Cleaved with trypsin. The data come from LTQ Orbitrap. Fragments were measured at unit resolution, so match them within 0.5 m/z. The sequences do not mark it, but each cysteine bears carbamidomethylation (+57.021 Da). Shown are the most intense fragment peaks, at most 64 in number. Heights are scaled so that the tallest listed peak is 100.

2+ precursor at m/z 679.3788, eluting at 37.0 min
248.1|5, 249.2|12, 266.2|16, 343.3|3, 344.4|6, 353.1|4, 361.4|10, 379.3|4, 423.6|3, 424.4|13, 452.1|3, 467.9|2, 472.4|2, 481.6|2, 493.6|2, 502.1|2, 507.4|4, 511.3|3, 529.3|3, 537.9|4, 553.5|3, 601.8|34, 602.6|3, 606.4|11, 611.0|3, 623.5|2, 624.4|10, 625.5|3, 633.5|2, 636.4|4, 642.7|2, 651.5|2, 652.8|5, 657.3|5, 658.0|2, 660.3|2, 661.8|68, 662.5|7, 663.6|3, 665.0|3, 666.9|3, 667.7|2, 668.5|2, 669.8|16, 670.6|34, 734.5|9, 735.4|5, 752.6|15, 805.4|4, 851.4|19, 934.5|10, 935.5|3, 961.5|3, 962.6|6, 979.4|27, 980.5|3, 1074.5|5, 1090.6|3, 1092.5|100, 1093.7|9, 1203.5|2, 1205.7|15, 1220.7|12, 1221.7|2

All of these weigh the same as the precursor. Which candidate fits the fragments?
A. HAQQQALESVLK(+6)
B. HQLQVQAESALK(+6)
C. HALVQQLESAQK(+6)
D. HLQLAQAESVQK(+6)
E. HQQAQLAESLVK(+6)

The answer is B. b and y ions that find a matching peak: 7 for A, 19 for B, 3 for C, 6 for D and 8 for E.

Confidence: secure
Fragment matches:
b2-NH3	249.2
b2 or y2	266.2
b3-H2O	361.4
b3	379.3
y4	424.4
b4	507.4
y5	553.5
y11-H2O^2	601.8
b5	606.4
y11^2	611.0
y6	624.4
y6 iso1	625.5
parent-H2O^2	670.6
b6	734.5
y7	752.6
b7	805.4
y8	851.4
b8	934.5
b8 iso1	935.5
y9-NH3	962.6
y9	979.4
y9 iso1	980.5
y10 or b10	1092.5
b11	1205.7
y11	1220.7
y11 iso1	1221.7